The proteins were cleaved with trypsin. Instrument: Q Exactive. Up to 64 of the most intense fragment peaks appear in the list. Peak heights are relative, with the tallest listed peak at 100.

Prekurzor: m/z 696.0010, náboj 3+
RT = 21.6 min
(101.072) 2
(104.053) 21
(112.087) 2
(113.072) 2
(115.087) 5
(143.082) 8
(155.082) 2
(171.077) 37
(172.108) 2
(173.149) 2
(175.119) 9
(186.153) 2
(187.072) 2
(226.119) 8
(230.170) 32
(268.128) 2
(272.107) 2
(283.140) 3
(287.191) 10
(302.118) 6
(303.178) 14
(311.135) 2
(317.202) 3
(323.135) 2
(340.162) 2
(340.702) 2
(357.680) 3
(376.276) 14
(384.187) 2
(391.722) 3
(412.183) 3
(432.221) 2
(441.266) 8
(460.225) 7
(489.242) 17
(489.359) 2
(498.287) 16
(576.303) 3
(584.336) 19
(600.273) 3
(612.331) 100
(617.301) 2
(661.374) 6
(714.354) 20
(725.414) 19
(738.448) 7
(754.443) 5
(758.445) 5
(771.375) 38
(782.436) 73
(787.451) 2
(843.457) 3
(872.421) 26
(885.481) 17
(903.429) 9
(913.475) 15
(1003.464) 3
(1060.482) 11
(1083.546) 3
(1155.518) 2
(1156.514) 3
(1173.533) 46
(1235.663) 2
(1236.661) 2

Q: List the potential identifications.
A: {"(+229.16)-GPGGNIGMP(+15.99)GMTGPQGEAGR": 0.98}

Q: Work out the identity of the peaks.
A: 612.331 -> b5; 782.436 -> b7; 1173.533 -> y12; 771.375 -> y8; 171.077 -> internal P(+15.99)G; 230.170 -> cleaved tag; 872.421 -> y9; 104.053 -> imm M; 714.354 -> y7; 584.336 -> a5; 725.414 -> b6; 489.242 -> y5; 885.481 -> a8; 498.287 -> b4; 913.475 -> b8; 303.178 -> y3; 1060.482 -> y11; 287.191 -> b1; 175.119 -> y1; 226.119 -> internal PQ; 143.082 -> internal P(+15.99)G-CO; 441.266 -> b3; 302.118 -> internal GMP(+15.99); 754.443 -> a7; 412.183 -> internal PQGE; 283.140 -> internal GPQ; 600.273 -> y6-NH3; 357.680 -> y7(2+); 1156.514 -> y12-NH3; 1083.546 -> b10; 1003.464 -> y10; 101.072 -> imm Q; 432.221 -> y4; 187.072 -> internal GE; 617.301 -> y6; 155.082 -> internal PG; 1155.518 -> y12-H2O; 340.162 -> internal GPQG; 112.087 -> imm R-NH3; 384.187 -> internal TGPQ

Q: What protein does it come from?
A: Collagen alpha-2(I) chain isoform X1 (col1a2, Q6IQX2), residues 897 to 916.

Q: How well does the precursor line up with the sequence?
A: With a calculated m/z of 696.0051, the error comes to -5.9 ppm.

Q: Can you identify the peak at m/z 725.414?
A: Identity of m/z 725.414: b6 - the first 6 residues (GPGGNI), charge 1+.

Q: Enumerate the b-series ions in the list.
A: b1, b3, b4, b5, b6, b7, b8 and b10.